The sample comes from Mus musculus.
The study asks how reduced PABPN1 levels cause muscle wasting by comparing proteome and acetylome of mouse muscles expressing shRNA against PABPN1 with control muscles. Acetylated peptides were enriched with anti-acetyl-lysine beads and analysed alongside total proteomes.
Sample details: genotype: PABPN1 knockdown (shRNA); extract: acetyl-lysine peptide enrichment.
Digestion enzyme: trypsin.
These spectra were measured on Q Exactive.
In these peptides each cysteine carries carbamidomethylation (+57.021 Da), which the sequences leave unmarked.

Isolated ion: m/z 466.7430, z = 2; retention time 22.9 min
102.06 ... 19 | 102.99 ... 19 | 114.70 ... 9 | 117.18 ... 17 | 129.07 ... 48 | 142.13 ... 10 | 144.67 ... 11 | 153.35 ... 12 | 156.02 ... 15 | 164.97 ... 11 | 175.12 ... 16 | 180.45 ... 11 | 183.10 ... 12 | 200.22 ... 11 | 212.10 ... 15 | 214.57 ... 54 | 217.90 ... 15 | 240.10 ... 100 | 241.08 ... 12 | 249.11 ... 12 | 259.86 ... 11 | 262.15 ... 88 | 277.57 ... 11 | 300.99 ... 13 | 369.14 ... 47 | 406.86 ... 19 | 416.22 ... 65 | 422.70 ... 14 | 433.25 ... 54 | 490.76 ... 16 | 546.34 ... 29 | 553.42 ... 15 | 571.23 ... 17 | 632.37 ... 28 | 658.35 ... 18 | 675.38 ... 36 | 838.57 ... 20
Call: EQELK(+43.01)SR, 0.90
Modified residues: carbamylation on K5
Molecular formula: C37H65N13O15
Cleavages seen: 5 of 6
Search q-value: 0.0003
Protein match: Titin (Ttn, A2ASS6)
Residues: 487-493
Taxon: Mus musculus
Neutral mass: 931.471 Da
Peak annotations:
102.06 ... 19 <a1> | 102.99 ... 19 <?> | 114.70 ... 9 <?> | 117.18 ... 17 <?> | 129.07 ... 48 <?> | 142.13 ... 10 <?> | 144.67 ... 11 <?> | 153.35 ... 12 <?> | 156.02 ... 15 <?> | 164.97 ... 11 <?> | 175.12 ... 16 <y1> | 180.45 ... 11 <?> | 183.10 ... 12 <?> | 200.22 ... 11 <?> | 212.10 ... 15 <?> | 214.57 ... 54 <?> | 217.90 ... 15 <?> | 240.10 ... 100 <b2-H2O> | 241.08 ... 12 <b2-NH3> | 249.11 ... 12 <?> | 259.86 ... 11 <?> | 262.15 ... 88 <y2> | 277.57 ... 11 <?> | 300.99 ... 13 <?> | 369.14 ... 47 <b3-H2O> | 406.86 ... 19 <?> | 416.22 ... 65 <y3-NH3> | 422.70 ... 14 <?> | 433.25 ... 54 <y3> | 490.76 ... 16 <?> | 546.34 ... 29 <y4> | 553.42 ... 15 <?> | 571.23 ... 17 <?> | 632.37 ... 28 <?> | 658.35 ... 18 <y5-NH3> | 675.38 ... 36 <y5> | 838.57 ... 20 <?>